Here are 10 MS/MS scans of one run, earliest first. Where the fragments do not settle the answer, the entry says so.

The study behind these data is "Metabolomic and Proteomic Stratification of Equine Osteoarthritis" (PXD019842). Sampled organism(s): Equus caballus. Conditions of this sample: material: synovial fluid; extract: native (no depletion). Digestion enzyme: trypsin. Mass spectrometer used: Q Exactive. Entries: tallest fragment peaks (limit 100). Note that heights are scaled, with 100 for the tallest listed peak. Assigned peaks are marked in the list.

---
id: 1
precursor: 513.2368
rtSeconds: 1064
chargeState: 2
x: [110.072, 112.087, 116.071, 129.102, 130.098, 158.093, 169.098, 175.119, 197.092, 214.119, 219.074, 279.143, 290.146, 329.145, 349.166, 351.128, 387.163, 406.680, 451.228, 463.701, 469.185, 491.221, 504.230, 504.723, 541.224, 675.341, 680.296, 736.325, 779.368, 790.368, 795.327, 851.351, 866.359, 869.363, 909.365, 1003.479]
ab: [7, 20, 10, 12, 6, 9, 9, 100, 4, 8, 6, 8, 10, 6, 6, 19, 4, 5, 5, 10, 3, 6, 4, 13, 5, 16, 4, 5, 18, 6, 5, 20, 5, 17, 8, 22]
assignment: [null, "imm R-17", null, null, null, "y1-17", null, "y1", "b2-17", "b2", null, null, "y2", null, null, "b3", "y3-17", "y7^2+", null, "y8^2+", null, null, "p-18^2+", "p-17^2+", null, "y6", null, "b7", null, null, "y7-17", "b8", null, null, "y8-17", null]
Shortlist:
- VNDAVTNDR + a sodium ion in place of a proton (+21.982 Da) (site open) (fairly confident)
Neutral mass: 1024.459 Da

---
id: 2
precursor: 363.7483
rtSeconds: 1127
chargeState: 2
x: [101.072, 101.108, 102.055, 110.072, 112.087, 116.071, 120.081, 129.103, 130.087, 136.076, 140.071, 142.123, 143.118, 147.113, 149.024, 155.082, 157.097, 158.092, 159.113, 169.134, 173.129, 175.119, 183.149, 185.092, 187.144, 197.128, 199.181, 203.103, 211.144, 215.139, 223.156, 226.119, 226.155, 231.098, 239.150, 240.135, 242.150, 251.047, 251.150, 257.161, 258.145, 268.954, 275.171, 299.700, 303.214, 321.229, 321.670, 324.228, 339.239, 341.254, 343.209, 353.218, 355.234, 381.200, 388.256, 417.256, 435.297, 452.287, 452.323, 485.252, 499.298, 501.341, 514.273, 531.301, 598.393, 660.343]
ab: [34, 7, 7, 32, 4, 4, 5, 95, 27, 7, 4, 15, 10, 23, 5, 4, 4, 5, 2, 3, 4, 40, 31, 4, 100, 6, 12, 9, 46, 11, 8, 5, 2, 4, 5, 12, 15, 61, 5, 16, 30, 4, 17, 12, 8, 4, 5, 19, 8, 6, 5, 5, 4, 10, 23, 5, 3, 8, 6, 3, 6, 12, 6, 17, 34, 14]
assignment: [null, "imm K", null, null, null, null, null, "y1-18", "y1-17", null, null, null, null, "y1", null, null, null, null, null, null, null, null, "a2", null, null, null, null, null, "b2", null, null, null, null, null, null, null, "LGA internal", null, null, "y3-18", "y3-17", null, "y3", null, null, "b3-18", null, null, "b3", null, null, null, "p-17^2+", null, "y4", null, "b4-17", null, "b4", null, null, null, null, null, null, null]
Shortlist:
- (+26)-ALKLGAK (fairly confident)
Calculated monoisotopic mass: 725.4800 Da
Neutral mass: 725.482 Da

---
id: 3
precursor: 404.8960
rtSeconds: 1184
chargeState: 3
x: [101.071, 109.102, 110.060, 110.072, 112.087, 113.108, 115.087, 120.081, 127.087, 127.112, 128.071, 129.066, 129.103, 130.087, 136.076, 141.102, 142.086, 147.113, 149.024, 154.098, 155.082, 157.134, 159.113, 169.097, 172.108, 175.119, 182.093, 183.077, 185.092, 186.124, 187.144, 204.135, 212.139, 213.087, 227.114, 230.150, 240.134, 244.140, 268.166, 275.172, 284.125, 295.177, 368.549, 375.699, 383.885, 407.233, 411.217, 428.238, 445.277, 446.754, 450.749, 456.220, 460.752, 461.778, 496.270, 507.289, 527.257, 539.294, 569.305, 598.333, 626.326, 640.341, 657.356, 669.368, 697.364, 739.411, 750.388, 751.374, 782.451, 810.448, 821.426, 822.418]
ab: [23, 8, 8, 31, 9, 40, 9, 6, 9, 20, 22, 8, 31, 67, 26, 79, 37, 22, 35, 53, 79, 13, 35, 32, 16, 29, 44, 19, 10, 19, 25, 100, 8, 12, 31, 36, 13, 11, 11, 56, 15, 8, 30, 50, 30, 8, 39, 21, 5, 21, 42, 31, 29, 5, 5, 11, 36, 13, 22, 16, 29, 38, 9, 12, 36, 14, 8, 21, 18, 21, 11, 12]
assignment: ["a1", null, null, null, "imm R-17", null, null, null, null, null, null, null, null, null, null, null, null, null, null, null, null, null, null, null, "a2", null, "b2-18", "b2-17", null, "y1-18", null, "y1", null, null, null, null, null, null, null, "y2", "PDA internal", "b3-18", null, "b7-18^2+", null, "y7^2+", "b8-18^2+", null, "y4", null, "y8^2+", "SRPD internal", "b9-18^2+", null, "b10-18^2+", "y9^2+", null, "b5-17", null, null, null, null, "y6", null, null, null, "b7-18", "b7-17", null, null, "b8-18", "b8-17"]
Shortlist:
- QAISRPDAVAK(cam) (tentative)
Neutral mass: 1211.666 Da

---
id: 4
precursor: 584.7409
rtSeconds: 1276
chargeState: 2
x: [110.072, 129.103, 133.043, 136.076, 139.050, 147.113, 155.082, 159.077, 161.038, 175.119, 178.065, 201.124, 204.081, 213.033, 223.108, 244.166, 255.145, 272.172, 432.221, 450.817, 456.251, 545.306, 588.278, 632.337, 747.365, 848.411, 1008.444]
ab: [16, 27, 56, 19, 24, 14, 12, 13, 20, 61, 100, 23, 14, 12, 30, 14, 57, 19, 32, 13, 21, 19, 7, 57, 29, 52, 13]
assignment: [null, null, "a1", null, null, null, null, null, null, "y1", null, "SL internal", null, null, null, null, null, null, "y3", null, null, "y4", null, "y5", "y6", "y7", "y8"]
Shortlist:
- C(cam)C(cam)TDSLAE(cam)R (leaning)
Neutral mass: 1167.467 Da

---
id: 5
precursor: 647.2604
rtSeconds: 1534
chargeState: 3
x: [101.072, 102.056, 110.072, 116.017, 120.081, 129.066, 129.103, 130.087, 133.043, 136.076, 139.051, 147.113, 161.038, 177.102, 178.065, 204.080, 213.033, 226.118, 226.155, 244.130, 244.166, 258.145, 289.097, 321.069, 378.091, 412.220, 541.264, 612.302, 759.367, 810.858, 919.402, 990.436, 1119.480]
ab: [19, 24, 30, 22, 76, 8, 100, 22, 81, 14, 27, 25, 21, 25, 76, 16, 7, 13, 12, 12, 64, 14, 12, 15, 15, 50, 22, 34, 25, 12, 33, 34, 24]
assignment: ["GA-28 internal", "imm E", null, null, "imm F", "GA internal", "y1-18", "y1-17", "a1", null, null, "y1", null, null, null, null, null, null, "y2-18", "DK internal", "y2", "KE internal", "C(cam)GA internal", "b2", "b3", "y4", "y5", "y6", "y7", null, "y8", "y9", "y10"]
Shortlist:
- C(cam)C(cam)GAEDKEAC(cam)FAEE(-h2o)GPK (tentative)
- C(cam)C(cam)GAEDKEAC(cam)FAE(-h2o)EGPK (doubtful)
These differ only in where the modification sits.
Protein's organism: Equus caballus
Neutral mass: 1938.759 Da

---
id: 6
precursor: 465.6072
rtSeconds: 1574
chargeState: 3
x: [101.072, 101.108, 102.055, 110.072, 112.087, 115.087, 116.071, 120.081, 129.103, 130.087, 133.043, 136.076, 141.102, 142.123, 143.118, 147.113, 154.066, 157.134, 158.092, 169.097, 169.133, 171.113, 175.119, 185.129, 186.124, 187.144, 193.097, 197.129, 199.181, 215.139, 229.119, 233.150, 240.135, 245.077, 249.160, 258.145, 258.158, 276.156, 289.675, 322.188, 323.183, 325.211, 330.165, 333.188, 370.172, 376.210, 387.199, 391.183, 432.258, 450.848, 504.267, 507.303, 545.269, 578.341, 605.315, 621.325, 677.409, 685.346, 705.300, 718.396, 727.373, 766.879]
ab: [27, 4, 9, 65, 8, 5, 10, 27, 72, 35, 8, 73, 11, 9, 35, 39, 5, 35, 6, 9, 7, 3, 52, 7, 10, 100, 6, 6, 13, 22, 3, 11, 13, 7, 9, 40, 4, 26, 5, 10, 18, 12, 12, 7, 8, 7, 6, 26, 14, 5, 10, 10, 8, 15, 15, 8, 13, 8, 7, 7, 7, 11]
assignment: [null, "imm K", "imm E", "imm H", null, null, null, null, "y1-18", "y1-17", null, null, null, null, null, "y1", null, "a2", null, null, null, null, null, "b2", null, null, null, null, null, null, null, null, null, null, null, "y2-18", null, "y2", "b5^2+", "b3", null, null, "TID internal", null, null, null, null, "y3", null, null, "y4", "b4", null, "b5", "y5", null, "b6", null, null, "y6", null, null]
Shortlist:
- ALHK(cam)AVLTIDEK (tentative)
- ALH(cam)KAVLTIDEK (doubtful)
- (cam)-ALHKAVLTIDEK (doubtful)
These differ only in where the modification sits.
Neutral mass: 1393.800 Da

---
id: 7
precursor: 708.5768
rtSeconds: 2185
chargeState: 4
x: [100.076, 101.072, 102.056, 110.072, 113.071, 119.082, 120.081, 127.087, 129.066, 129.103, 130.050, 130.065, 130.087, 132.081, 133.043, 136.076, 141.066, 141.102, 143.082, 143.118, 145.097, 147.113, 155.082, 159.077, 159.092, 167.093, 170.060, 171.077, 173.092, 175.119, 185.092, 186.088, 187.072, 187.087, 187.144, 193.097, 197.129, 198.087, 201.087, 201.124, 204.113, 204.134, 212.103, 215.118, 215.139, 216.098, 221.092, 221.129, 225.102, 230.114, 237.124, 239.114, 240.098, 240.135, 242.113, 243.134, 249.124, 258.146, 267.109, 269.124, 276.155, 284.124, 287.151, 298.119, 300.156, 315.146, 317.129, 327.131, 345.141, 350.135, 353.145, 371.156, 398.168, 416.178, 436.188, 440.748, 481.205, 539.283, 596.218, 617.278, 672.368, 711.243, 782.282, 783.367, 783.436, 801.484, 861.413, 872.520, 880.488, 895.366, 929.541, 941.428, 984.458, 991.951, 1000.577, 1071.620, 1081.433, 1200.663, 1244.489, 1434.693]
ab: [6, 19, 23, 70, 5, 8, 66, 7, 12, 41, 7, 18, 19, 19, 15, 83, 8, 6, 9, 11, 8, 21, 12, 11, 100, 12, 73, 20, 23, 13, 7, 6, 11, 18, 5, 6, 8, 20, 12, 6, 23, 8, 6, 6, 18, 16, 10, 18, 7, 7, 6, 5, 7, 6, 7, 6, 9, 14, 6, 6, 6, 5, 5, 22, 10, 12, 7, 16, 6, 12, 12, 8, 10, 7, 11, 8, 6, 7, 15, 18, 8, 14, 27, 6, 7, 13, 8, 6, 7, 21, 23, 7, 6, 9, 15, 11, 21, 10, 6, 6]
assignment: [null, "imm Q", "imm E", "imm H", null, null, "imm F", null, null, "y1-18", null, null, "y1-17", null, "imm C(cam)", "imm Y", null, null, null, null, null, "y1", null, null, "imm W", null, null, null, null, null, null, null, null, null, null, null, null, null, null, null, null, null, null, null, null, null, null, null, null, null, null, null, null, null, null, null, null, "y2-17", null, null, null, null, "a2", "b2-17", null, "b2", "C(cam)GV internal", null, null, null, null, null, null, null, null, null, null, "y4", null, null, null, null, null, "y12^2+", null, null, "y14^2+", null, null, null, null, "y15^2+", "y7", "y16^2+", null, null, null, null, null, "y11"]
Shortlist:
- WQQGTTFTC(cam)GVMHEALHNH(cam)YTQK (doubtful)
- WQQGTTFTC(cam)GVMHEALH(cam)NHYTQK (doubtful)
These differ only in where the modification sits.
Neutral mass: 2830.278 Da

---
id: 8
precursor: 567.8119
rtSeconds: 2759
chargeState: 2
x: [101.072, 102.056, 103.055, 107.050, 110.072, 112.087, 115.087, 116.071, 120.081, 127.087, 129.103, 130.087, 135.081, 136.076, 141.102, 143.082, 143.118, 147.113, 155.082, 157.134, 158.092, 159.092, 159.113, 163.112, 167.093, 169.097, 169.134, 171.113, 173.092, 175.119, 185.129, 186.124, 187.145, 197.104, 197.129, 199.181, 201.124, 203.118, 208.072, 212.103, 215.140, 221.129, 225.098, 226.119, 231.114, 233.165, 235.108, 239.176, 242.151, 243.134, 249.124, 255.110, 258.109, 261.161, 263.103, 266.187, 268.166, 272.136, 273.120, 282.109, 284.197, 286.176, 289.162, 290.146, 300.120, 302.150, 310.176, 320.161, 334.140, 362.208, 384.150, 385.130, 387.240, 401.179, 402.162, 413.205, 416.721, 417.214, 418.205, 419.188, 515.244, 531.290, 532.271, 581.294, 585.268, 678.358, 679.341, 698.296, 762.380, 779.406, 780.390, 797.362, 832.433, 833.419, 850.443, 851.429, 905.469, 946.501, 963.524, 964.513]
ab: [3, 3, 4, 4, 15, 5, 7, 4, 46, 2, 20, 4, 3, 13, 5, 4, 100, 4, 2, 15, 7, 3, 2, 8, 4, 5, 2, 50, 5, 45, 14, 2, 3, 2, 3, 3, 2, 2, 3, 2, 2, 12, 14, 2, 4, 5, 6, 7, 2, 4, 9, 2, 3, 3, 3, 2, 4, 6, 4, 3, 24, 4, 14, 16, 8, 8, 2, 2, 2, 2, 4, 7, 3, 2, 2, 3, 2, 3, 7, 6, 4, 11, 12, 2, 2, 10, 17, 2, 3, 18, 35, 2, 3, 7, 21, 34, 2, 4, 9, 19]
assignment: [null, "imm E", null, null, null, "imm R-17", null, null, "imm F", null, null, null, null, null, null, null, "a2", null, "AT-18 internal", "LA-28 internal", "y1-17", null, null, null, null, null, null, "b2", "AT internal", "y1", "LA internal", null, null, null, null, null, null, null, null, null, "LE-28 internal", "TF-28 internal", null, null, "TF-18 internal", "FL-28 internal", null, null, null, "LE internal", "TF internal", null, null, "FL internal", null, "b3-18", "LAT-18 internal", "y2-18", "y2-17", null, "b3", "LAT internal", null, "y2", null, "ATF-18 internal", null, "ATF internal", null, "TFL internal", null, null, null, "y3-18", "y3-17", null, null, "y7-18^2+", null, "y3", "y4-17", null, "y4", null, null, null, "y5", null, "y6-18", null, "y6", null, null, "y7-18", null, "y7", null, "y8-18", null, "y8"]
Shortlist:
- GILATFLEN(deam)R (confident)
Calculated monoisotopic mass: 1133.6081 Da
Neutral mass: 1133.609 Da

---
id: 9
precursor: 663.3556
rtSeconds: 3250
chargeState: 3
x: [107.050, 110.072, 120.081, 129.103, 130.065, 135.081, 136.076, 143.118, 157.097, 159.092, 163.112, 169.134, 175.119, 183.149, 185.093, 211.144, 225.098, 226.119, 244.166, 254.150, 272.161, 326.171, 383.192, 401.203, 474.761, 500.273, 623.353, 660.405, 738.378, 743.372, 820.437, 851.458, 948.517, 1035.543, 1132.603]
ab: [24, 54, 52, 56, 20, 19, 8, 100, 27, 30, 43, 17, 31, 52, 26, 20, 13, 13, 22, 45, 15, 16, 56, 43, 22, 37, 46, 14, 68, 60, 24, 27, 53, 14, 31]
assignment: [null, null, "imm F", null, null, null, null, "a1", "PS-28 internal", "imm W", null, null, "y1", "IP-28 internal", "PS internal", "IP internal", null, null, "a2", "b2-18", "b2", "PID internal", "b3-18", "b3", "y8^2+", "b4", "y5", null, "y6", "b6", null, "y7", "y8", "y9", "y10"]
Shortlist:
- (cam)-ITEVWGIPSPIDTVFTR (leaning)
Neutral mass: 1987.045 Da

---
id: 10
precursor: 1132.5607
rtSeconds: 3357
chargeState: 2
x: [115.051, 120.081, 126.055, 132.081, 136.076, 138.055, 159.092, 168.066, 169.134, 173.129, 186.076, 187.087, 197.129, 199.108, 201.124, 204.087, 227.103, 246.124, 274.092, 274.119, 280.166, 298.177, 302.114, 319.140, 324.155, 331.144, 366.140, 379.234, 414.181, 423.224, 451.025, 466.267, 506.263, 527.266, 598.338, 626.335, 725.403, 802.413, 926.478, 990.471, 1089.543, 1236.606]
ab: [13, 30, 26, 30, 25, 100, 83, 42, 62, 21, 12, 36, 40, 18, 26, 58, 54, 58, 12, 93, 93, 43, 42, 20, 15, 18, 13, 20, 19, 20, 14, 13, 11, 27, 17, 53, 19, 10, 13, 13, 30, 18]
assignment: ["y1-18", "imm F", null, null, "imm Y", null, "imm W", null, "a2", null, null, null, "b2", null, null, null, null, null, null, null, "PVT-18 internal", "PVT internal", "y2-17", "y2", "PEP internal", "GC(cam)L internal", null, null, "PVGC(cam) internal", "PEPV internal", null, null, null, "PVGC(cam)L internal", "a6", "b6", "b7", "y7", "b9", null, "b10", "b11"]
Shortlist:
- VPVGC(cam)LVSNYFPEPVTVSWN (fairly confident)
Calculated monoisotopic mass: 2263.0983 Da
Protein's organism: Equus caballus
Neutral mass: 2263.107 Da
Specificity: one end was not made by the enzyme